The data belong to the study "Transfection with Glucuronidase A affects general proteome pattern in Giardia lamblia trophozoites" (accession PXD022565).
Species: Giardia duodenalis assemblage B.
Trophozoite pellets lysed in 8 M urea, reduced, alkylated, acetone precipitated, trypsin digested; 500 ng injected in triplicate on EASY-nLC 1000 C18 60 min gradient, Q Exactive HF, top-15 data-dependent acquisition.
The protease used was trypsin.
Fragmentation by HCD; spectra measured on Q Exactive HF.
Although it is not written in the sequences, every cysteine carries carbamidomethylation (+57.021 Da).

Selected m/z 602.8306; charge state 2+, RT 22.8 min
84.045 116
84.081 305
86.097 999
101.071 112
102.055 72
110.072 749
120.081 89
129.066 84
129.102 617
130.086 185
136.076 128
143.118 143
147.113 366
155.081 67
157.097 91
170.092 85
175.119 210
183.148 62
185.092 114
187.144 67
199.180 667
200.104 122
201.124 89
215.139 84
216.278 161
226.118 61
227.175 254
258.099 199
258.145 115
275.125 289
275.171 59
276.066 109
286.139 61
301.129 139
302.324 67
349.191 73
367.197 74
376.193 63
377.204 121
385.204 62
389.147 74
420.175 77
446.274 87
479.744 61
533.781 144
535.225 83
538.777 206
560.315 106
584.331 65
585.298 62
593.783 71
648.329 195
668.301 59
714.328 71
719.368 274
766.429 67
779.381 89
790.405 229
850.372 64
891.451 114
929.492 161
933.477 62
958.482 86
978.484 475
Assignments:
175.119	y1
446.274	y4
648.329	y6
719.368	y7
790.405	y8
891.451	y9
978.484	y10
227.175	b2
199.180	a2
86.097	imm. L/I
Proposed sequence: LLSTAASDTVAR
Confidence: confident, 99%
Mods: none
Theoretical neutral mass: 1203.6459 Da
Mass error: +0.6 ppm
Intensity explained: 33%
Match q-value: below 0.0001
Observed mass: 1203.647 Da
Order taken from the database: S7-D8, T9-A11